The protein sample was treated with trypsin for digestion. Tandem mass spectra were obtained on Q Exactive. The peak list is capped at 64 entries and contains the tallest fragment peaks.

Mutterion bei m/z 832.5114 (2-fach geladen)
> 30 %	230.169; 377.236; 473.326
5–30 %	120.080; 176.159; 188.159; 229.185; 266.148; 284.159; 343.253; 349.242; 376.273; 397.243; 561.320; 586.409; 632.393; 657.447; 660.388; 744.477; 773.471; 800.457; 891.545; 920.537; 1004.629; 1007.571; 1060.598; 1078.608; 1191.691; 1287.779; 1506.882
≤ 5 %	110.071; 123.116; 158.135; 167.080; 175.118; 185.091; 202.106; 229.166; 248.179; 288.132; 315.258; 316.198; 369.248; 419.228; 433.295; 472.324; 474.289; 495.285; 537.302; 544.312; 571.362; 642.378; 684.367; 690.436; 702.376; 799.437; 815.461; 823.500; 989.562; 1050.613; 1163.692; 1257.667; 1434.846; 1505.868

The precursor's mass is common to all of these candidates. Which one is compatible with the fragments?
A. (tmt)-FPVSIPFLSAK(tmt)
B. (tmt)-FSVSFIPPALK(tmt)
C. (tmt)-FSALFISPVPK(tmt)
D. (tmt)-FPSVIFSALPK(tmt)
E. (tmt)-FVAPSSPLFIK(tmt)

D: (tmt)-FPSVIFSALPK(tmt).

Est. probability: 99%
Annotated peaks:
mz,ion
120.080,F immonium
167.080,internal PS-H2O
185.091,internal PS
230.169,intact tag
266.148,internal PSV-H2O
284.159,internal PSV
349.242,a1
376.273,y1
377.236,b1
397.243,internal PSVI
419.228,internal IFSA
473.326,y2
474.289,b2
544.312,internal PSVIF
561.320,b3
586.409,y3
632.393,a4
642.378,b4-H2O
657.447,y4
660.388,b4
744.477,y5
773.471,b5
823.500,precursor-H2O++
891.545,y6
920.537,b6
989.562,b7-H2O
1004.629,y7
1007.571,b7
1050.613,a8
1060.598,b8-H2O
1078.608,b8
1163.692,a9
1191.691,b9
1287.779,y10